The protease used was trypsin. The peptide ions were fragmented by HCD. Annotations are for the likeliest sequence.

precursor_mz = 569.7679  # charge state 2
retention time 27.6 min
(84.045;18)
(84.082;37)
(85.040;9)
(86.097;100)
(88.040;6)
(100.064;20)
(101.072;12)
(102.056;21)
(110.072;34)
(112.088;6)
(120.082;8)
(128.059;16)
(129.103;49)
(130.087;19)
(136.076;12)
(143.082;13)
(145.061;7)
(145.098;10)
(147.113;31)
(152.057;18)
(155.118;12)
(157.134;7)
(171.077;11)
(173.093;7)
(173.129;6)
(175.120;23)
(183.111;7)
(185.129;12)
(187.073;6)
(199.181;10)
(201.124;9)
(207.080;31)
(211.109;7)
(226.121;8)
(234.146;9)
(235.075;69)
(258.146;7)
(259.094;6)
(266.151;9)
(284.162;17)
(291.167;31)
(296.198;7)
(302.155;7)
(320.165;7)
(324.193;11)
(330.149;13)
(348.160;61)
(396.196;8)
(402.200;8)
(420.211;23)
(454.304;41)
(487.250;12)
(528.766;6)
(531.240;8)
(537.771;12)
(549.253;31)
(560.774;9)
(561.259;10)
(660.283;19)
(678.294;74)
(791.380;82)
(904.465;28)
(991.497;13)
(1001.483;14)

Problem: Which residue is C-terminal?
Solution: That is lysine (K).

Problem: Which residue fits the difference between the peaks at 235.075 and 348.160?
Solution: Measured gap 113.085 versus residue mass 113.084: a match to leucine or isoleucine (L/I).

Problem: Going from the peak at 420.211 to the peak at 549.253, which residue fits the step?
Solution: Delta = 129.042; match: glutamate (E) (residue mass 129.043).

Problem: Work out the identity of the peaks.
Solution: imm. E-H2O 84.05; imm. K-NH3 84.08; imm. L/I 86.10; imm. E 102.06; y1-H2O 129.10; y1-NH3 130.09; internal GS 145.06; y1 147.11; b2-CH4SO 171.08; internal SL-CO 173.13; internal EG 187.07; internal SL 201.12; a2 207.08; y2 234.15; b2 235.08; internal EE 259.09; b3-CH4SO 284.16; y3 291.17; a3 320.17; b3-H2O 330.15; b3 348.16; y7++ 396.20; y4-H2O 402.20; y4 420.21; y9-H2O++ 487.25; y5-H2O 531.24; precursor-CH4SO++ 537.77; y5 549.25; precursor-NH3++ 561.26; y6-H2O 660.28; y6 678.29; y7 791.38; y8 904.47; y9 991.50

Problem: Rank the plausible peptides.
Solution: M(+15.99)SLIEEEGSK
Probability correct: 0.99
Not ruled out: n/a

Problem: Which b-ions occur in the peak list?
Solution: b2 and b3.

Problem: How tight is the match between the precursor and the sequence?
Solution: Calculated m/z 569.7685 implies an error of -1.0 ppm.